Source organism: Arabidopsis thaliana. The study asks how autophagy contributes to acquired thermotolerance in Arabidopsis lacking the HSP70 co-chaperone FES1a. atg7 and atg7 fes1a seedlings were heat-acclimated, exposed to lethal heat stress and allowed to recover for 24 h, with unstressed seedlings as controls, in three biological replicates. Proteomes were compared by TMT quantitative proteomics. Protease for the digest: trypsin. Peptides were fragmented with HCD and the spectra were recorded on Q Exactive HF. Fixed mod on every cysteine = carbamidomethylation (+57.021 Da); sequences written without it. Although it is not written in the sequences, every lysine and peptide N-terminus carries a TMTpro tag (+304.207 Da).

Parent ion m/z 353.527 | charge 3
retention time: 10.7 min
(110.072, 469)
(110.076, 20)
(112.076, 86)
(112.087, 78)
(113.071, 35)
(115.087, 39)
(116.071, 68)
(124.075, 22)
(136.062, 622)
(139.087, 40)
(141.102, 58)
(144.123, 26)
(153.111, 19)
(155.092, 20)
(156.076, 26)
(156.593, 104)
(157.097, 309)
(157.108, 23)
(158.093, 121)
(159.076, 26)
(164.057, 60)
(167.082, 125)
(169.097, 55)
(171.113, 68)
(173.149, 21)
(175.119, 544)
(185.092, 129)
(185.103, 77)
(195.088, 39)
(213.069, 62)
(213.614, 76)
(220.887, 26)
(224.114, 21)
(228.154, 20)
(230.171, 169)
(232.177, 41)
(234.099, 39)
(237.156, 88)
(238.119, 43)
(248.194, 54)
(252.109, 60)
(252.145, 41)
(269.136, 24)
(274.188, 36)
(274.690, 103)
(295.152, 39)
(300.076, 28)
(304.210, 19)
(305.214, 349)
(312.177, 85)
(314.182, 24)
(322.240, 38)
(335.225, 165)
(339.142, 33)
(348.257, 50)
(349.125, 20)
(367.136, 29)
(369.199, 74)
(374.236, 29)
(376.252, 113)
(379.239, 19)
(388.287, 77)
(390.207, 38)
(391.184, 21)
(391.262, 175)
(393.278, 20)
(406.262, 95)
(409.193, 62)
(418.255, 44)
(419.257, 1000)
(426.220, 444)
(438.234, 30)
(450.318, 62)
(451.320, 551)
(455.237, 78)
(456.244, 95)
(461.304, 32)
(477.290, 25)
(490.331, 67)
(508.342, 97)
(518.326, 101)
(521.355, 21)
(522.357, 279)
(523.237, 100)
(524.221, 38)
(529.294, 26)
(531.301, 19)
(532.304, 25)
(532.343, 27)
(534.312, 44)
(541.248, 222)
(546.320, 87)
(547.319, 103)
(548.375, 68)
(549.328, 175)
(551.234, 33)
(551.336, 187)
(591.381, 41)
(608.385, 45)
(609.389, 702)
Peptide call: NVDGGHR - 0.99
Molecular formula: C37[13C]7H72N14[15N]2O14; Monoisotopic mass: 1057.5589 Da; Cleavages seen: 6 of 6; Measured neutral mass: 1057.559 Da; Cleavage: one end was not made by the enzyme; Order not shown by the fragments: none
Explained peaks: 110.072 imm H, 112.087 imm R-NH3, 156.593 y2^2, 157.108 y1-H2O, 158.093 y1-NH3, 175.119 y1, 185.103 y3^2, 213.614 y4^2, 252.109 int GGH, 295.152 y2-NH3, 305.214 intact tag, 312.177 y2, 367.136 int DGGH, 369.199 y3, 391.262 a1, 409.193 y4-NH3, 419.257 b1, 426.220 y4, 490.331 a2, 518.326 b2, 523.237 y5-H2O, 524.221 y5-NH3, 541.248 y5